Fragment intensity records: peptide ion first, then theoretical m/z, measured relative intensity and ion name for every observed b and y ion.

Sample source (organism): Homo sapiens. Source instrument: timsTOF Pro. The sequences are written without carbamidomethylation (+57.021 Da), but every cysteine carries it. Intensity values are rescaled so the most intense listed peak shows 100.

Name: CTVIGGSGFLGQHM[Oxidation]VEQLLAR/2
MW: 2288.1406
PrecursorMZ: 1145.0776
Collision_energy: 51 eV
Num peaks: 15
359.24 24 y3
361.15 24 b3
472.32 51 y4
474.24 100 b4
531.26 78 b5
600.38 34 y5
729.43 42 y6
732.33 62 b8
828.49 47 y7
879.40 41 b9
992.49 45 b10
1112.59 49 y9
1177.57 32 b12
1240.65 53 y10
1297.67 38 y11

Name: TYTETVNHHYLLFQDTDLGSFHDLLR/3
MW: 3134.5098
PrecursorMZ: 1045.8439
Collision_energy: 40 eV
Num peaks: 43
265.12 79 b2
288.20 31 y2
366.17 50 b3
401.29 42 y3
472.75 100 y8^2+
495.21 31 b4
516.31 10 y4
529.29 61 y9^2+
542.25 35 b9^2+
586.81 35 y10^2+
596.26 18 b5
623.78 68 b10^2+
637.33 36 y11^2+
653.37 47 y5
680.32 99 b11^2+
694.84 52 y12^2+
736.86 67 b12^2+
758.87 8 y13^2+
800.44 41 y6
809.37 33 b7
810.40 48 b13^2+
832.41 35 y14^2+
874.43 16 b14^2+
887.47 34 y7
888.95 34 y15^2+
931.94 61 b15^2+
944.49 43 y8
945.49 43 y16^2+
982.46 30 b16^2+
1039.98 53 b17^2+
1057.58 47 y9
1083.49 28 b9
1095.55 53 y18^2+
1096.52 19 b18^2+
1125.03 31 b19^2+
1164.08 39 y19^2+
1172.61 7 y10
1221.10 56 y20^2+
1273.65 25 y11
1310.61 47 b22^2+
1359.63 20 b11
1368.12 42 b23^2+
1388.68 24 y12

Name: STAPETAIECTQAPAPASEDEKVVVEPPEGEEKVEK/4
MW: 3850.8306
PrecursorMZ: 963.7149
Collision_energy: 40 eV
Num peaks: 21
486.22 43 b5
571.29 79 y10^2+
587.27 32 b6
632.36 26 y5
658.30 21 b7
761.40 62 y6
771.39 100 b8
818.43 11 y7
900.43 44 b9
970.50 61 y17^2+
1044.52 34 y9
1060.46 61 b10
1114.05 48 y20^2+
1141.57 21 y10
1162.58 38 y21^2+
1192.55 48 b23^2+
1198.10 39 y22^2+
1246.62 44 y23^2+
1270.62 26 y11
1282.14 49 y24^2+
1289.57 34 b12